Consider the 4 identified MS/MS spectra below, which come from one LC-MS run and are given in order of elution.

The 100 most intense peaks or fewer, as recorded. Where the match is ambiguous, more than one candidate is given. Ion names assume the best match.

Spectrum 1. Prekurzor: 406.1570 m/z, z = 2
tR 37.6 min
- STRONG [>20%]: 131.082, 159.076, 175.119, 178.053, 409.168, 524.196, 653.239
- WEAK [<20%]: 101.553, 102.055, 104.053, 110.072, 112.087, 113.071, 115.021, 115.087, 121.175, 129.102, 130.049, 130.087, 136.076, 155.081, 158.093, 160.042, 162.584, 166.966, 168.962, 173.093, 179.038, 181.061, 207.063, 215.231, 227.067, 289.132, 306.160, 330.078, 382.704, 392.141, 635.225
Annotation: y1 +R (175.119), y2 +M (306.160), y3 +C (409.168), y4 +D (524.196), y5 +E (653.239), b2 +SA (159.076), y1-NH3 (158.093), y2-NH3 (289.132), y3-NH3 (392.141), y5-H2O (635.225), a2 (131.082), imm. E (102.055), imm. M (104.053), imm. R-NH3 (112.087)
Call: SAEDCMR (confidence 90%)

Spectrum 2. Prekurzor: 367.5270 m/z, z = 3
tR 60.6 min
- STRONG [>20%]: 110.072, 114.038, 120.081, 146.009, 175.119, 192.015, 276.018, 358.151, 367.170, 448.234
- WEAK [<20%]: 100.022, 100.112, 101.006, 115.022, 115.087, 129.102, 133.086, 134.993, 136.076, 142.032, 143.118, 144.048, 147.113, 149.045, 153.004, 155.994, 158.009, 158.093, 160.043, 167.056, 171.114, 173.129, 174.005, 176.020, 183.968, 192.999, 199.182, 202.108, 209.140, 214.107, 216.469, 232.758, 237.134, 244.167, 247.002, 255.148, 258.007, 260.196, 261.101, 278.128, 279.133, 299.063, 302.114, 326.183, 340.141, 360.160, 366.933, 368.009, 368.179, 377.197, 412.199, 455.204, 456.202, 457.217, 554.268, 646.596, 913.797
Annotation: y1 +R (175.119), y2 +C (278.128), y3 +V (377.197), y4 +A (448.234), b3 +GYH (358.151), b4 +V (457.217), b5 +P (554.268), y1-NH3 (158.093), y2-NH3 (261.101), b3-H2O (340.141), imm. H (110.072), imm. Y (136.076), y2 iso1 (279.133)
Call: GYHVPVAVCR (confidence 90%)

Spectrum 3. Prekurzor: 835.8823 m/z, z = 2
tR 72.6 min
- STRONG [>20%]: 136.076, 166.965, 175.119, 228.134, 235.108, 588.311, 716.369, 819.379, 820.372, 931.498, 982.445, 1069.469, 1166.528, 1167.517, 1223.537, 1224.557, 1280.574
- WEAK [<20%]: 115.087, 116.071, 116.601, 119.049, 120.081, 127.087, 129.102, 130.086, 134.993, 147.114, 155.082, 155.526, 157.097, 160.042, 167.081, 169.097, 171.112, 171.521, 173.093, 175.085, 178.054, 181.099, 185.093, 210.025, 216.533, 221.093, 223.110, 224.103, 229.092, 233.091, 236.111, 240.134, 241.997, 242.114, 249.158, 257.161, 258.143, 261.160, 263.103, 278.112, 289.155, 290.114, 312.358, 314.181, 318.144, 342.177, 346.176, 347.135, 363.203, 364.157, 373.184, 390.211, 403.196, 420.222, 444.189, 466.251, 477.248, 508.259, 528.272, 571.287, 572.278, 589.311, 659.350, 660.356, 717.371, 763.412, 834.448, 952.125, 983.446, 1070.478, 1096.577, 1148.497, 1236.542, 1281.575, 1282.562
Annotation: y1 +R (175.119), y3 +SQ (390.211), y5 +PT (588.311), y6 +A (659.350), y7 +G (716.369), y8 +C (819.379), y9 +Y (982.445), y10 +S (1069.469), y11 +P (1166.528), y12 +G (1223.537), y13 +G (1280.574), b3 +GGL (228.134), y5-NH3 (571.287), b4-H2O (373.184), int. GP-CO (127.087), int. GP (155.082), int. PS-CO (157.097), int. PS-H2O (167.081), int. AP (169.097), int. GL (171.112), int. PS (185.093), int. YG (221.093), int. GPS-H2O (224.103), int. GPS (242.114), int. YGG (278.112), imm. Y (136.076), y5 iso1 (589.311), y6 iso1 (660.356), y7 iso1 (717.371), y9 iso1 (983.446), y10 iso1 (1070.478), y13 iso1 (1281.575)
Call: GGLYGGPSYCGAPTSQR (confidence 90%)

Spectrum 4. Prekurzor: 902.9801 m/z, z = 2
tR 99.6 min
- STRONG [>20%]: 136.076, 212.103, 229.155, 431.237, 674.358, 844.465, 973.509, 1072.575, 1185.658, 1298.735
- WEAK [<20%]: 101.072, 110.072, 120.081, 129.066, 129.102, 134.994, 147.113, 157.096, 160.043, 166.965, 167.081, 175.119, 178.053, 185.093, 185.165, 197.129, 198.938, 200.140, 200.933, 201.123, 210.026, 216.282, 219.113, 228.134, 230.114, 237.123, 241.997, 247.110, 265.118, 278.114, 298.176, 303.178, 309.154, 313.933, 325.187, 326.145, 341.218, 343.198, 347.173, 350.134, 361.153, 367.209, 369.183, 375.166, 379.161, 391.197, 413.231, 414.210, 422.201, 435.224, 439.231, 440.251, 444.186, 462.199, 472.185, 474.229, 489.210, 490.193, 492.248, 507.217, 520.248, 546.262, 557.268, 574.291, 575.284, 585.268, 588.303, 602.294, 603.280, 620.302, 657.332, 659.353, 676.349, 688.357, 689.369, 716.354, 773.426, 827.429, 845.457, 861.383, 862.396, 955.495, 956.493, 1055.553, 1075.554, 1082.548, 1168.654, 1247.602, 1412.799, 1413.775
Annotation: y1 +R (175.119), y2 +Q (303.178), y3 +Q (431.237), y4 +D (546.262), y5 +K (674.358), y6 +V (773.426), y7 +A (844.465), y8 +E (973.509), y9 +V (1072.575), y10 +I (1185.658), y11 +I (1298.735), y12 +N (1412.799), b2 +GA (129.066), b3 +T (230.114), b5 +YN (507.217), b6 +I (620.302), y3-NH3 (414.210), y5-NH3 (657.332), y7-NH3 (827.429), y8-H2O (955.495), y9-NH3 (1055.553), b3-H2O (212.103), b4-H2O (375.166), b5-H2O (489.210), b5-NH3 (490.193), b6-H2O (602.294), b6-NH3 (603.280), b7-NH3 (716.354), a2 (101.072), int. NI-CO (200.140), int. NI (228.134), int. TY-CO (237.123), int. TY-H2O (247.110), int. TY (265.118), int. YN (278.114), int. NII (341.218), int. VKD (343.198), int. TYN-H2O (361.153), int. TYN (379.161), int. YNI (391.197), int. TYNI (492.248), imm. Y (136.076), y8-H2O iso1 (956.493)
Call: GATYNIIVEAVKDQQR (confidence 99%)
Precursor mass error: -1.3 ppm
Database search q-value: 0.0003
Order taken from the database: G1-A2

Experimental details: The proteins underwent trypsin digestion. Measurements were performed with Q Exactive HF as the instrument.